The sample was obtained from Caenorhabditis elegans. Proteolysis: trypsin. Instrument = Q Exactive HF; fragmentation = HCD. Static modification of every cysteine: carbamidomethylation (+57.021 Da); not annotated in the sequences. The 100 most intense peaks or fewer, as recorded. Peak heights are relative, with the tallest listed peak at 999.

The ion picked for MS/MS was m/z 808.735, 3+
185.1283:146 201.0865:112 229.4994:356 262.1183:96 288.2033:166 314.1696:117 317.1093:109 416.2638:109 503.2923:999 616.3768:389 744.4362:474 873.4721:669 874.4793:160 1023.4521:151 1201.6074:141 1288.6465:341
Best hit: LAEMSMFNVLSNDVEQISQLR (high, 99%)
PTMs: none
Share of listed intensity explained: 92%
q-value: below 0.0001
Organism: Caenorhabditis elegans
Matched peaks: y2 +LR = 288.2033, y3 +Q = 416.2638, y4 +S = 503.2923, y5 +I = 616.3768, y6 +Q = 744.4362, y7 +E = 873.4721, y10 +NDV = 1201.6074, y11 +S = 1288.6465, b2 +LA = 185.1283, b3 +E = 314.1696, b9 = 1023.4521, AE internal = 201.0865, FN internal = 262.1183, SND internal = 317.1093, y7 13C = 874.4793